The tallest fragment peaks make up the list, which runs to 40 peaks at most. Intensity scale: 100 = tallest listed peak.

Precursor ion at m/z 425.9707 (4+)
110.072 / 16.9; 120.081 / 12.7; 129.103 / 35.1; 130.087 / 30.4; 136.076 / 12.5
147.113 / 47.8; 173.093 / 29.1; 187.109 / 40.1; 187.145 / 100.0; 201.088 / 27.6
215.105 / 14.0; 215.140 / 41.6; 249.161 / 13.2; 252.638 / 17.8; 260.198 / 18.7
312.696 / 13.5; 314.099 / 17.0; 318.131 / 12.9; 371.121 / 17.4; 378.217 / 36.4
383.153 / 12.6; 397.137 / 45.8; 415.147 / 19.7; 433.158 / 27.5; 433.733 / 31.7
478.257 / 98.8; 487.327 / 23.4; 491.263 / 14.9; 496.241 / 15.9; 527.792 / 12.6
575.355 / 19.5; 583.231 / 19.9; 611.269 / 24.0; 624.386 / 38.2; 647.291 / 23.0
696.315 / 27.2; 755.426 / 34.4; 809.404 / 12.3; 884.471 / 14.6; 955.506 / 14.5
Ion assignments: y1 = 147.113; y2 = 260.198; y3²⁺ = 187.145; y4 = 487.327; y5 = 624.386; y5²⁺ = 312.696; y6 = 755.426; y6²⁺ = 378.217; y7 = 884.471; y8 = 955.506; y8²⁺ = 478.257; y9²⁺ = 527.792; b2 = 215.140; b6 = 647.291; y1-H2O = 129.103; y1-NH3 = 130.087; y7-H2O²⁺ = 433.733; internal AE-CO = 173.093; internal DV-CO = 187.109; internal AE = 201.088; internal DV = 215.105; internal TSE = 318.131; internal MHN = 383.153; internal TSED = 433.158; imm H = 110.072
Top hit: TITSEDVAEMHNILK 0.99
Modified residues: none
Theoretical neutral mass: 1699.8451 Da
Share of listed intensity explained: 73%
Protein: Phosphatidylinositol 5-phosphate 4-kinase type-2 alpha (PIP4K2A, P48426)
Location: 146-160

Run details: Species of origin: Homo sapiens. The proteins had been digested by trypsin. Note that fragmentation was by HCD.